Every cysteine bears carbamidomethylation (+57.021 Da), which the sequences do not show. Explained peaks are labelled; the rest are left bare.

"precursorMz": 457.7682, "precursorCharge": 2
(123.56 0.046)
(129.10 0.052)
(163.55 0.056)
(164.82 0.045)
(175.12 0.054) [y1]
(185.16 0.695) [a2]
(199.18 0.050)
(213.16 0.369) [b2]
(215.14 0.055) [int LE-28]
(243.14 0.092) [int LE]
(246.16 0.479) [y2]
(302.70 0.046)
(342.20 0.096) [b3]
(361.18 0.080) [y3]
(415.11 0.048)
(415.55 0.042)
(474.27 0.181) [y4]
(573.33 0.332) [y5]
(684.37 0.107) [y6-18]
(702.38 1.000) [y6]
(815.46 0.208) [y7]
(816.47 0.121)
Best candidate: VLEVLDAR (almost certain)
Mods: none | Monoisotopic mass: 913.5233 Da | Share of listed intensity explained: 88% | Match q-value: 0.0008 | Protein: Guanine nucleotide-binding protein-like 3 (GNL3, Q9BVP2) | Organism: Homo sapiens | Neutral mass: 913.522 Da | Stretches of unproven order: none

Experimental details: organism=Homo sapiens. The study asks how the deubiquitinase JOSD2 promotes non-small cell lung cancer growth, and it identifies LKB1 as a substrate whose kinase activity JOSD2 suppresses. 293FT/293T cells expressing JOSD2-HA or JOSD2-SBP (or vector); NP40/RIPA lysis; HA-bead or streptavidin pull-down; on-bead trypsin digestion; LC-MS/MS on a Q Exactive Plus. enzyme=trypsin. The instrument was Q Exactive Plus, and the fragmentation method was HCD.